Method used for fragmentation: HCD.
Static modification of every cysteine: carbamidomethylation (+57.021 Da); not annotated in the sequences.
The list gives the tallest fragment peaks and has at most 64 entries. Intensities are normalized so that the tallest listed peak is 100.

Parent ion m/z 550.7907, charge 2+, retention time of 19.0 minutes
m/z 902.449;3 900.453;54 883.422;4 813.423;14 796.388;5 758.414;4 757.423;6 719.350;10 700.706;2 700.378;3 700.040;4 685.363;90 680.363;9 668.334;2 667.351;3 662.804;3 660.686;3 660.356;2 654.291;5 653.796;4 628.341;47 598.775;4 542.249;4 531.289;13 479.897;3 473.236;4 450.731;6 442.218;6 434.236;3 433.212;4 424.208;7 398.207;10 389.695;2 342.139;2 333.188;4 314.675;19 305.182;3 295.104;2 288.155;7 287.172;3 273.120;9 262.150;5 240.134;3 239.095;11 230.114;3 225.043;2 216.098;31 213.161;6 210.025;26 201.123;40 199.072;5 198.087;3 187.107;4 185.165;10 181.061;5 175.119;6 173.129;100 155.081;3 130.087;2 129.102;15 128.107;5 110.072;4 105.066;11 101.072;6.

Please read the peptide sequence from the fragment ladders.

The neutral mass of the precursor (m/z 550.7907, 2+) is 1099.567 Da.

y series, read from the C-terminus, starting from water plus a proton (19.018):
y1 175.119: +156.101 = R
y2 262.150: +87.031 = S
y3 333.188: +71.038 = A
y4 434.236: +101.048 = T
y5 531.289: +97.053 = P
y6 628.341: +97.052 = P
y7 685.363: +57.022 = G
y8 813.423: +128.060 = Q
y9 900.453: +87.030 = S
Last y ion to whole peptide (MH+): 200.12 = a gap (could be L/I + S, or T + V, in either order)

b ladder as read from the N-terminus, with a proton (1.007) as the base:
b2 201.123: +200.116 = a gap (could be L/I + S, or T + V, in either order)
b3 288.155: +87.032 = S
b5 473.236: +185.081 = a gap (could be A + N, or G + Q, in either order)

Putting the steps together: [200.116]SQGPPTASR. This is not a full sequence.

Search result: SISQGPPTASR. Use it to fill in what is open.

The gap of 200.116 is SI, calculated 200.116.
Calculated mass 1099.562 Da; observed 1099.567 Da.

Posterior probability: 99%
Annotated peaks:
* 101.072 = Q immonium
* 155.081 = int(GP)
* 173.129 = a2
* 175.119 = y1
* 198.087 = int(SQ-H2O)
* 201.123 = b2
* 216.098 = int(SQ)
* 262.150 = y2
* 273.120 = int(SQG)
* 288.155 = b3
* 314.675 = y6++
* 333.188 = y3
* 398.207 = b4-H2O
* 434.236 = y4
* 442.218 = y9-NH3++
* 450.731 = y9++
* 473.236 = b5
* 531.289 = y5
* 628.341 = y6
* 668.334 = y7-NH3
* 685.363 = y7
* 796.388 = y8-NH3
* 813.423 = y8
* 883.422 = y9-NH3
* 900.453 = y9